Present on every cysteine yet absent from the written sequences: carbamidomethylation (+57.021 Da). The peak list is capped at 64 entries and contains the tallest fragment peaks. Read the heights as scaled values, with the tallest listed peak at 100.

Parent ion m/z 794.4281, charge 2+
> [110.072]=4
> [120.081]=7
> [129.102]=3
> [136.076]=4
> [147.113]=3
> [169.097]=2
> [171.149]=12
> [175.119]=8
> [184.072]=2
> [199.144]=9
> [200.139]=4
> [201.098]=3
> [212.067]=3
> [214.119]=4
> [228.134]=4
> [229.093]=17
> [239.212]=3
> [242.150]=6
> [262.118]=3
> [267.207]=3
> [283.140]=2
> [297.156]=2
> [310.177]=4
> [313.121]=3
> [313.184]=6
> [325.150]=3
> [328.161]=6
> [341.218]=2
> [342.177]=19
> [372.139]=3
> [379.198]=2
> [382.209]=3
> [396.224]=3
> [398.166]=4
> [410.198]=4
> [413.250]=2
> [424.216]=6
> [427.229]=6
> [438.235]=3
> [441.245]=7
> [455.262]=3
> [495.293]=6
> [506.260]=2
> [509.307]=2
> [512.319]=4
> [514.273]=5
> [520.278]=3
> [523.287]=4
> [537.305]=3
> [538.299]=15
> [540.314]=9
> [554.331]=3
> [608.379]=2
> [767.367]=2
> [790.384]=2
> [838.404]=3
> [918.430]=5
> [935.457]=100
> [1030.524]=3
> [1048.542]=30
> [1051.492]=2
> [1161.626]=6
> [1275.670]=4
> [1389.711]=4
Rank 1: VVNNLLPANDLSYR
Match probability: 0.99
Elemental formula: C70H114N20O22
Monoisotopic mass: 1586.8417 Da
Bond coverage: 9 of 13
Precursor neutral mass: 1586.842 Da
Residues the ladder does not order: N9-D10, L11-Y13
Fragment ions: [(136.076, "Y immonium"), (169.097, "internal PA"), (171.149, "a2"), (175.119, "y1"), (199.144, "b2"), (200.139, "internal NL-CO"), (201.098, "internal NN-CO"), (214.119, "internal VN"), (228.134, "internal NL"), (229.093, "internal NN"), (283.140, "internal PAN"), (313.184, "b3"), (328.161, "internal VNN"), (341.218, "internal NLL"), (342.177, "internal NNL"), (396.224, "internal LPAN"), (398.166, "internal PAND"), (427.229, "b4"), (441.245, "internal VNNL"), (455.262, "internal NNLL"), (512.319, "a5"), (523.287, "b5-NH3"), (538.299, "y4"), (540.314, "b5"), (767.367, "y6"), (838.404, "y7"), (918.430, "y8-NH3"), (935.457, "y8"), (1030.524, "y9-H2O"), (1048.542, "y9"), (1161.626, "y10"), (1275.670, "y11"), (1389.711, "y12")]

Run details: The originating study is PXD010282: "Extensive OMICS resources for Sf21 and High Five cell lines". The study's record names Spodoptera frugiperda and Trichoplusia ni. Experimental condition: strain: Sf21; material: cells; extract: tryptic peptides, high pH reversed-phase prefractionated; method: MaxQuant Andromeda peak list, HCD FTMS. Proteolysis was carried out with trypsin. Peaks come from MaxQuant's processed lists, in which most multiply charged fragments are given as 1+.